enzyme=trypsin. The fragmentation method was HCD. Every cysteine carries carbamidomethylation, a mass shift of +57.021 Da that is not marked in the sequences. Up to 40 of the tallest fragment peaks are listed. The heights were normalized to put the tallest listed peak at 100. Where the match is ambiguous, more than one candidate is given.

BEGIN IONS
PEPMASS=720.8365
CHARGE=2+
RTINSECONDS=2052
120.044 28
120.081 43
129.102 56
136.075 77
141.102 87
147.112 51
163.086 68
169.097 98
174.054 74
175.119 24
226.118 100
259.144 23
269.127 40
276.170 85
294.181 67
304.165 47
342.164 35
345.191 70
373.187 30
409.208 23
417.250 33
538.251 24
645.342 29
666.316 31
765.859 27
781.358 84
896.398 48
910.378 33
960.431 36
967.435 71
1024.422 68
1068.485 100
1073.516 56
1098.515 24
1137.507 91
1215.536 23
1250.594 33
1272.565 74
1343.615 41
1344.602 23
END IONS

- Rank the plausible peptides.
  PAGFTADGSVEDFK
Certainty: 0.99

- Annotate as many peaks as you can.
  [(147.112, "y1"), (294.181, "y2"), (409.208, "y3"), (538.251, "y4"), (896.398, "y8"), (967.435, "y9"), (1068.485, "y10"), (1272.565, "y12"), (1343.615, "y13"), (169.097, "b2"), (226.118, "b3"), (373.187, "b4"), (129.102, "y1-H2O"), (276.170, "y2-H2O"), (141.102, "a2"), (345.191, "a4"), (120.081, "imm. F")]

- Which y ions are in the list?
  y1, y2, y3, y4, y8, y9, y10, y12 and y13.

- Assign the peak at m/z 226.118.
  It is b3 at m/z 226.118: the first 3 residues (PAG), charge 1+.